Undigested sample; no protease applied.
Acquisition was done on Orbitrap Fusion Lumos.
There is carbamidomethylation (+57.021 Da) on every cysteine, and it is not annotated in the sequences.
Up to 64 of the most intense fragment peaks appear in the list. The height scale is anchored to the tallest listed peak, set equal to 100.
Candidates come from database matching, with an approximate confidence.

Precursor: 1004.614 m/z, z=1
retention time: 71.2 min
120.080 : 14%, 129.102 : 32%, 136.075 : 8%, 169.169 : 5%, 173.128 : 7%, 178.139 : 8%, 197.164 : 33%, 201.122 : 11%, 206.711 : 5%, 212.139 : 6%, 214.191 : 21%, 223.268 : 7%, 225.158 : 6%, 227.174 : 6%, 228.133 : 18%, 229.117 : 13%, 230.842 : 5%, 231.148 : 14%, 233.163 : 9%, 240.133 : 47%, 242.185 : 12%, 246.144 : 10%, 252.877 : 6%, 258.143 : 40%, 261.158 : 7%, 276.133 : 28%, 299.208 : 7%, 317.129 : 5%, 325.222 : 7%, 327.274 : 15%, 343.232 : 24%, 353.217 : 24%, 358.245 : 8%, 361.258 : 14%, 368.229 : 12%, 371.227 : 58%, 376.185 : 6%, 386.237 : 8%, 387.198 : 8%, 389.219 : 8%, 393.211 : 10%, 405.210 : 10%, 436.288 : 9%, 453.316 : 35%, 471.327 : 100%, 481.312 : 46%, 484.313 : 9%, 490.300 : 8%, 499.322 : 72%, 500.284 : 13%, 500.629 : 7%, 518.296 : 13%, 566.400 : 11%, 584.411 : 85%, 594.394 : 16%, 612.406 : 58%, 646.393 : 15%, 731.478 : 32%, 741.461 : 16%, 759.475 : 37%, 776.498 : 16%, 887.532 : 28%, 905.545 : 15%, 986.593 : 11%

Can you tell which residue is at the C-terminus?
V, that is, valine.

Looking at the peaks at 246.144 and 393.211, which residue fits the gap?
The gap amounts to 147.067; the matching residue is phenylalanine (F) at residue mass 147.068.

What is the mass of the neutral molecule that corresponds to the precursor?
Multiplying (m/z − 1.00728) by 1 gives a neutral mass of 1003.607 Da.

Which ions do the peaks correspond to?
y2 = 246.144 | y3 = 393.211 | b2 = 242.185 | b3 = 299.208 | b4 = 386.237 | b5 = 499.322 | b6 = 612.406 | b7 = 759.475 | b8 = 887.532 | y2-H2O = 228.133 | b4-H2O = 368.229 | b5-H2O = 481.312 | b6-H2O = 594.394 | b7-H2O = 741.461 | a2 = 214.191 | a4 = 358.245 | a5 = 471.327 | a6 = 584.411 | a7 = 731.478 | precursor-H2O = 986.593 | internal IGS-H2O = 240.133 | internal IGS = 258.143 | internal IGSI = 371.227 | internal IFQ = 389.219 | imm. F = 120.080

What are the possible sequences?
KIGSIIFQV
Conf.: very strong, 99%

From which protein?
Protein mono-ADP-ribosyltransferase PARP14 (PARP14, Q460N5, Homo sapiens), residues 1223 to 1231.

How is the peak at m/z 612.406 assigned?
m/z 612.406 is assigned as b6, that is, the first 6 residues (KIGSII), charge 1+.